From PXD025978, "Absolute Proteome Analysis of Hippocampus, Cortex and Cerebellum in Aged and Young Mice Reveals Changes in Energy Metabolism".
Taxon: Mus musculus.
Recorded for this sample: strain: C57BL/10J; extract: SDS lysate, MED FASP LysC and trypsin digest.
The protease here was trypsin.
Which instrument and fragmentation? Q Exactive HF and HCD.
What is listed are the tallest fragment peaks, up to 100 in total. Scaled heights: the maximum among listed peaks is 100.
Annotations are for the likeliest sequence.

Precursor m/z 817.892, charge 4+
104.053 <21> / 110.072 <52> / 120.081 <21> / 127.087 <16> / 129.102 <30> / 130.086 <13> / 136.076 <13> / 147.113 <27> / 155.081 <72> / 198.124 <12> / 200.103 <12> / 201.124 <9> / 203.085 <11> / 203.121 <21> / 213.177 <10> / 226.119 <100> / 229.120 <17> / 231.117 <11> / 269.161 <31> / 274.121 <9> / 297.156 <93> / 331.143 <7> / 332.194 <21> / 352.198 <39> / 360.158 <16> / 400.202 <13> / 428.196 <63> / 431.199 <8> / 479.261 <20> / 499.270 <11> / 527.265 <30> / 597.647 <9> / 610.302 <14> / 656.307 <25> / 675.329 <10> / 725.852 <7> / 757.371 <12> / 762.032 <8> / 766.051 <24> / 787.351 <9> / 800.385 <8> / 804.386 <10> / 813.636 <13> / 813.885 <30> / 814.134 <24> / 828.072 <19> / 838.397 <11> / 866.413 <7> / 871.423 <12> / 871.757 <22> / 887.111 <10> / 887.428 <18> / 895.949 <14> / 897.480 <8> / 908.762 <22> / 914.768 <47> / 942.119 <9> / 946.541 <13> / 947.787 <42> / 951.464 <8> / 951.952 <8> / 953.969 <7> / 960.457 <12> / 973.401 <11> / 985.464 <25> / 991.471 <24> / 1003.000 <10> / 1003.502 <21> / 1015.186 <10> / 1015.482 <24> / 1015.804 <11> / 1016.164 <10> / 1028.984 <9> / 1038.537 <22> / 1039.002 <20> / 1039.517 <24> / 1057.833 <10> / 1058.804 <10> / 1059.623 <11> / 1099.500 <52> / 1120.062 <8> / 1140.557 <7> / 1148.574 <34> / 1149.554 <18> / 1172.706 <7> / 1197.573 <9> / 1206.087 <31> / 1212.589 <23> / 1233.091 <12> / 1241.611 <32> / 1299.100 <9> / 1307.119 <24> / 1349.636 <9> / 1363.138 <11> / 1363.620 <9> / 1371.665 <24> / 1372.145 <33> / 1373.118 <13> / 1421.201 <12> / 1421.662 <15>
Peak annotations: 147.113 [y1 +K], 332.194 [y3 +GQ], 479.261 [y4 +F], 610.302 [y5 +M], 757.371 [y6 +F], 871.423 [y7 +N], 985.464 [y8 +N], 1099.500 [y9 +N], 1212.589 [y10 +L], 1349.636 [y11 +H], 675.329 [y11^2], 725.852 [y12^2 +T], 895.949 [y15^2 +RAI], 597.647 [y15^3], 1003.000 [y17^2 +VD], 1038.537 [y18^2 +A], 1120.062 [y19^2 +Y], 1148.574 [y20^2 +G], 766.051 [y20^3], 1206.087 [y21^2 +D], 804.386 [y21^3], 1241.611 [y22^2 +A], 828.072 [y22^3], 1307.119 [y23^2 +M], 871.757 [y23^3], 1371.665 [y24^2 +E], 914.768 [y24^3], 1421.201 [y25^2 +V], 947.787 [y25^3], 991.471 [y26^3 +M], 1057.833 [y29^3 +GAA], 155.081 [b2 +PG], 226.119 [b3 +A], 297.156 [b4 +A], 428.196 [b5 +M], 527.265 [b6 +V], 656.307 [b7 +E], 787.351 [b8 +M], 973.401 [b10 +AD], 1363.620 [b14], 960.457 [b19^2], 1028.984 [b20^2 +H], 762.032 [b22^3 +LN], 129.102 [y1-H2O], 130.086 [y1-NH3], 1197.573 [y21-NH3^2], 1233.091 [y22-NH3^2], 1363.138 [y24-NH3^2], 951.464 [b19-H2O^2], 951.952 [b19-NH3^2], 127.087 [a2], 198.124 [a3], 269.161 [a4], 400.202 [a5], 499.270 [a6], 813.636 [p-NH3^4], 200.103 [int(GAA)], 201.124 [int(VE-CO)], 203.085 [int(AM)], 203.121 [int(MV-CO)], 229.120 [int(VE)], 231.117 [int(MV)], 274.121 [int(AAM)], 331.143 [int(GAAM)], 352.198 [int(ITH)], 360.158 [int(MVE)], 431.199 [int(AMVE)], 104.053 [imm. M], 110.072 [imm. H], 120.081 [imm. F], 136.076 [imm. Y], 813.885 [p-NH3^4 iso1], 814.134 [p-NH3^4 iso2], 1003.502 [y17^2 iso1]
Ranked matches:
1. PGAAMVEMADGYAVDRAITHLNNNFMFGQK, very strong, 99%
Molecular formula: C142H218N40O43S3
Calculated monoisotopic mass: 3267.5264 Da
Matched intensity: 82%
Bond coverage: 26 of 29
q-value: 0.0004
From protein: Heterogeneous nuclear ribonucleoprotein L (Hnrnpl, Q8R081)
Species: Mus musculus
Residues whose order the peaks leave open: R16-I18, G28-Q29